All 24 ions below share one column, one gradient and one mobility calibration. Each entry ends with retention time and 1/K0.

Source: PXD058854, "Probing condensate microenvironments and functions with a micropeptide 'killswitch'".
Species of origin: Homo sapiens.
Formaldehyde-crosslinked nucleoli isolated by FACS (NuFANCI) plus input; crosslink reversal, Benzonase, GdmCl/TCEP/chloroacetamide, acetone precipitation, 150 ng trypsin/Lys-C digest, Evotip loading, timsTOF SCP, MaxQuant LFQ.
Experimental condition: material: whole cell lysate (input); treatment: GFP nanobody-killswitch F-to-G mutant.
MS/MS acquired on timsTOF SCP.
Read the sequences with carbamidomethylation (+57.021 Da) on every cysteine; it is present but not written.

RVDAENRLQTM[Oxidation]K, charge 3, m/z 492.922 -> 1/K0 0.795, RT 15.4 min
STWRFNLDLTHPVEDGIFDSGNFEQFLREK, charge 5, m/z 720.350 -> 1/K0 0.918, RT 57.9 min
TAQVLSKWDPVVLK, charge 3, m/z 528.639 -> 1/K0 0.846, RT 40.5 min
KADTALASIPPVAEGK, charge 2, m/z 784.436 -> 1/K0 1.046, RT 30.5 min
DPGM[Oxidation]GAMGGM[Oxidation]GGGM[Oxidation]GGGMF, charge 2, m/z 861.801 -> 1/K0 1.057, RT 33.2 min
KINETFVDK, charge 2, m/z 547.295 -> 1/K0 0.875, RT 17.3 min
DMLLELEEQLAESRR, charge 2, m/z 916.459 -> 1/K0 1.187, RT 52.6 min
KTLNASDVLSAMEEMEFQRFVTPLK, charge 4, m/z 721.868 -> 1/K0 0.924, RT 60.7 min
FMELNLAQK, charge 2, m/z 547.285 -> 1/K0 0.884, RT 36.1 min
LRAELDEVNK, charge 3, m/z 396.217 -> 1/K0 0.696, RT 18.7 min
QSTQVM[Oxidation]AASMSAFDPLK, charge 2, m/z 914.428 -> 1/K0 1.127, RT 41.1 min
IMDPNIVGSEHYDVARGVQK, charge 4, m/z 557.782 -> 1/K0 0.863, RT 30.7 min
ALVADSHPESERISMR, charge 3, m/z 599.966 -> 1/K0 0.884, RT 21.6 min
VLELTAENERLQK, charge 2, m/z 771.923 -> 1/K0 1.081, RT 26.5 min
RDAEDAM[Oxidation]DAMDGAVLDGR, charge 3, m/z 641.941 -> 1/K0 0.917, RT 36.5 min
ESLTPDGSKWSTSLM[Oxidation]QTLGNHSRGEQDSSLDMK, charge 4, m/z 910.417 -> 1/K0 1.119, RT 35.5 min
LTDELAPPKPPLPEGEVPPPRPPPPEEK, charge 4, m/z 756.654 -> 1/K0 1.051, RT 37.3 min
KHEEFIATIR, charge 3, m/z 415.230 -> 1/K0 0.786, RT 21.7 min
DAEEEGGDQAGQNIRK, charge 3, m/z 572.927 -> 1/K0 0.855, RT 11.8 min
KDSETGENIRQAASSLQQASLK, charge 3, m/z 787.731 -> 1/K0 0.999, RT 30.4 min
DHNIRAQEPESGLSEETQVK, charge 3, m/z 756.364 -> 1/K0 0.924, RT 20.8 min
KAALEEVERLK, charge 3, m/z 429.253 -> 1/K0 0.765, RT 21.6 min
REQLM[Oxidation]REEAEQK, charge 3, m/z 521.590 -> 1/K0 0.820, RT 12.0 min
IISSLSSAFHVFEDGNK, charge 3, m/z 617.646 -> 1/K0 0.824, RT 46.3 min